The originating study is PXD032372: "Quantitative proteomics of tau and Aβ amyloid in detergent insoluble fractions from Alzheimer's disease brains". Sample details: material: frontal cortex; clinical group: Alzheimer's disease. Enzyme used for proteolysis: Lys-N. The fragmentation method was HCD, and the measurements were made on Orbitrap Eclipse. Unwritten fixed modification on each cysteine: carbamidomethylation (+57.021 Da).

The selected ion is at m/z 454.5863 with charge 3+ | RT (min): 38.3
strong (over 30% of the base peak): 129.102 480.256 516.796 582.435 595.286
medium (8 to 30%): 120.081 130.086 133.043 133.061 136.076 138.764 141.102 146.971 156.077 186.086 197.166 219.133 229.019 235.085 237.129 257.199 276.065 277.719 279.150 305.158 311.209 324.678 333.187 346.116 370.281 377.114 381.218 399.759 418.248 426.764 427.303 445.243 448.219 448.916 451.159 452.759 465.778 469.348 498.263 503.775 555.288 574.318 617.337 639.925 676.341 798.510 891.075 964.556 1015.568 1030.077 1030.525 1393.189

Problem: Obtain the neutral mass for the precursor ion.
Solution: 1360.737 Da, where the mass equals 3 times (m/z − 1.00728).

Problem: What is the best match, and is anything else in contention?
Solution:
  KKIVITDCGQLS (0.99)

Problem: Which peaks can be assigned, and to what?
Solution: 219.133 = y2; 617.337 = y11 2+; 257.199 = b2; 129.102 = b2 2+; 370.281 = b3; 469.348 = b4; 582.435 = b5; 798.510 = b7; 399.759 = b7 2+; 1015.568 = b9; 448.916 = precursor-NH3 3+; 377.114 = internal TDC; 133.043 = immonium C(cam)

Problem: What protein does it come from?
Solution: Peptidyl-prolyl cis-trans isomerase F, mitochondrial (PPIF, P30405), residues 196 to 207.

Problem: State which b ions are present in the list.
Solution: b2, b3, b4, b5, b7 and b9.

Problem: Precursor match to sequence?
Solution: Calc. m/z 454.5868, error -1.0 ppm.